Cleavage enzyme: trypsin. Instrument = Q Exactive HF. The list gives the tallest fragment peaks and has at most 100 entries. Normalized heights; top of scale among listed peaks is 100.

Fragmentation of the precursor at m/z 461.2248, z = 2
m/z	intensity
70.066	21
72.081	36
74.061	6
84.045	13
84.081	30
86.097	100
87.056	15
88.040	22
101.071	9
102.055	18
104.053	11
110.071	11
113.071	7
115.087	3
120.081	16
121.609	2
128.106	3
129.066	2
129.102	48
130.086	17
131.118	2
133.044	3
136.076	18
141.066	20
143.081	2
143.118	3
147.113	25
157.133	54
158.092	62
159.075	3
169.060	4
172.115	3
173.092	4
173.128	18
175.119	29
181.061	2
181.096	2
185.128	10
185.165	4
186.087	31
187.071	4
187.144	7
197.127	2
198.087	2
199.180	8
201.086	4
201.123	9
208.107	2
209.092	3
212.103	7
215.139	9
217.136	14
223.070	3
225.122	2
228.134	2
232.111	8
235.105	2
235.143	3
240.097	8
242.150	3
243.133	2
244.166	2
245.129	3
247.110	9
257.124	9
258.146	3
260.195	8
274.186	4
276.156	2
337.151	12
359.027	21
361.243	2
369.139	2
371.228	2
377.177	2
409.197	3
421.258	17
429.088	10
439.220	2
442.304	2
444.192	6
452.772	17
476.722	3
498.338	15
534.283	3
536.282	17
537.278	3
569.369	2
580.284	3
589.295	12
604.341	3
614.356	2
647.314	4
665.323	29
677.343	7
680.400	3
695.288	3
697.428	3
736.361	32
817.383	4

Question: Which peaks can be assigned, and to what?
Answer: {"y1": 175.119, "y2": 274.186, "y3": 421.258, "y4": 536.282, "y5": 665.323, "y6": 736.361, "b2": 186.087, "b3": 257.124, "y5-H2O": 647.314, "b2-NH3": 169.060, "b3-NH3": 240.097, "b4-NH3": 369.139, "a1": 87.056, "a2": 158.092, "immonium V": 72.081, "immonium E-H2O": 84.045, "immonium D": 88.040, "immonium E": 102.055, "immonium F": 120.081}

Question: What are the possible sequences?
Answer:
1. NAAEDFVR (99%)

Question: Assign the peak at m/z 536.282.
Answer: At m/z 536.282: y4, corresponding to the last 4 residues (DFVR), charge 1+.

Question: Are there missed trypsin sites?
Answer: Missed sites: 0.

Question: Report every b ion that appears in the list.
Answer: b2 and b3.